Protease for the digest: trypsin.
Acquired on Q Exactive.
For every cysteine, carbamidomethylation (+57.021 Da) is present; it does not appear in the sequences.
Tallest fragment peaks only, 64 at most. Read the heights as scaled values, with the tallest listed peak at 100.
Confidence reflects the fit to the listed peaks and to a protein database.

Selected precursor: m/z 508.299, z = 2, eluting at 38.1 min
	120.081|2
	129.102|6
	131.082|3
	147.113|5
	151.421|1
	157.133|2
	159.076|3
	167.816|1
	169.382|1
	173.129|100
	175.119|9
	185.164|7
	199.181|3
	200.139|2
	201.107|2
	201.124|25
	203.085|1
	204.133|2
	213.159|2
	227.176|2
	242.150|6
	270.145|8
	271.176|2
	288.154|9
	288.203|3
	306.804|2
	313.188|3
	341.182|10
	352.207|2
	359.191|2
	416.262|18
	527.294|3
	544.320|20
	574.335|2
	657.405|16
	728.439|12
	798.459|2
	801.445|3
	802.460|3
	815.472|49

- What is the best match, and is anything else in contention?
  SLSALQGALR
Match confidence: very high, 99%

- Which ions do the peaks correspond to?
  y1 +R at 175.119, y2 +L at 288.203, y4 +GA at 416.262, y5 +Q at 544.320, y6 +L at 657.405, y7 +A at 728.439, y8 +S at 815.472, b2 +SL at 201.124, b3 +S at 288.154, b4 +A at 359.191, y2-NH3 at 271.176, y5-NH3 at 527.294, b3-H2O at 270.145, b4-H2O at 341.182, a2 at 173.129, int. SA-CO at 131.082, int. SA at 159.076, int. LQ at 242.150, int. ALQ at 313.188

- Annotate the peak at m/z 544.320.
  Peak m/z 544.320 -> y5: the last 5 residues (QGALR), charge 1+.

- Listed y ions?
  y1, y2, y4, y5, y6, y7 and y8.

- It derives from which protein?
  Sucrose synthase 1 (SUS1, P31924), residues 205 to 214.

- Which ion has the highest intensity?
  The m/z 173.129 peak is a2, meaning the first 2 residues (SL), charge 1+, minus CO.